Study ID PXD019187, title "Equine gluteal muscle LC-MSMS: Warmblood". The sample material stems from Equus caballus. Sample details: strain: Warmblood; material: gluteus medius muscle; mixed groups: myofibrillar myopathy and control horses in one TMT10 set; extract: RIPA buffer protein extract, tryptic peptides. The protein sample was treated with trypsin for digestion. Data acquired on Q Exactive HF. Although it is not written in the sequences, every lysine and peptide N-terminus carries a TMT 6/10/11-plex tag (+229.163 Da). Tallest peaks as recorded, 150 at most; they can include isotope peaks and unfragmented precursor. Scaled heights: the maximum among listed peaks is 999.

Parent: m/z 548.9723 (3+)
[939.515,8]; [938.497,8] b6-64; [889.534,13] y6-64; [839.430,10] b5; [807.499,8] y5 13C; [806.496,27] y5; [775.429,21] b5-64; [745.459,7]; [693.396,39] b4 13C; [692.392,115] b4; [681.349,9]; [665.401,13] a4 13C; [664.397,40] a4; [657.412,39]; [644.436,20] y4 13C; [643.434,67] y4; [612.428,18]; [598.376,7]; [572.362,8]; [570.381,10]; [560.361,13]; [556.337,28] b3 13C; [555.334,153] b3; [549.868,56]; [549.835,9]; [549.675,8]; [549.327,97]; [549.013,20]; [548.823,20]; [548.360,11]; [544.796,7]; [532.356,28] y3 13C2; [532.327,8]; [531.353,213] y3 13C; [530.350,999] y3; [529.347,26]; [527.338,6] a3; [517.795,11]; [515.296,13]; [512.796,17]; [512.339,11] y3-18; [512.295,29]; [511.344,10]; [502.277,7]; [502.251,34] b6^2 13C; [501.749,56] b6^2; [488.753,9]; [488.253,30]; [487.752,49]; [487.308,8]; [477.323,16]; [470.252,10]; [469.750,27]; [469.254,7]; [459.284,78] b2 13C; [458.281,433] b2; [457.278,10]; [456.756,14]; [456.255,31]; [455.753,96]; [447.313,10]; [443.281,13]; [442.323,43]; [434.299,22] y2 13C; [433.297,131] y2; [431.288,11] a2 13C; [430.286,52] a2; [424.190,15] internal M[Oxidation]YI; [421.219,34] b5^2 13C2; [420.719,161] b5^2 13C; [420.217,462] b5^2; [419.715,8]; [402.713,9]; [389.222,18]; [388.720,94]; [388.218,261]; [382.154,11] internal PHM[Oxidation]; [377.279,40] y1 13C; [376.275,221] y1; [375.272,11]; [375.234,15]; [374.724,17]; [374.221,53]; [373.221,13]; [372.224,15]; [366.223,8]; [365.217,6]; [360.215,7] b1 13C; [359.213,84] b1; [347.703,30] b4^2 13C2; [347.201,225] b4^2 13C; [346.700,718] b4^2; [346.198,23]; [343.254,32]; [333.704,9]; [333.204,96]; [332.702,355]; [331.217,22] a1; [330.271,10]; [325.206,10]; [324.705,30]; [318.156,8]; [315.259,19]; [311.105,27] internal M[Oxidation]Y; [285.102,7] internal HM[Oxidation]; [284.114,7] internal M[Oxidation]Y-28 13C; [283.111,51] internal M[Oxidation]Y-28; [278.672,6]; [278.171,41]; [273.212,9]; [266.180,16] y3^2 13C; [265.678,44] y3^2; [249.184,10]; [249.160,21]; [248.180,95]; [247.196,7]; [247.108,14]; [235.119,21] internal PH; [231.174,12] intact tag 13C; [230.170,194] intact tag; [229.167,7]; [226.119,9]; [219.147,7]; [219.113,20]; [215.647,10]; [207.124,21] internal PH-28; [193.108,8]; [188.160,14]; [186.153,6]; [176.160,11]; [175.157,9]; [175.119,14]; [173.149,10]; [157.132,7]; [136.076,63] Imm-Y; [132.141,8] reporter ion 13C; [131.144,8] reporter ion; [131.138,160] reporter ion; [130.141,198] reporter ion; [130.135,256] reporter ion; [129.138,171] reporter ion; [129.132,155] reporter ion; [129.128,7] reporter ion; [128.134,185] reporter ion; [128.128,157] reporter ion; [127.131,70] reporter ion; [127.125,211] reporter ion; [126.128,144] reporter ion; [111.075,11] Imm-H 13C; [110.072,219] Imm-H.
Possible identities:
1) EVPHM[Oxidation]YIPGK [0.99]
Formula: C70[13C]8H123N15[15N]2O19S | Intensity explained: 76% | Backbone bonds with an ion: 9 of 9 | Source protein: Glycogen debranching enzyme (AGL, A8BQB4) | Organism: Equus caballus | Observed mass: 1643.895 Da | Order not fixed by the main ion series: none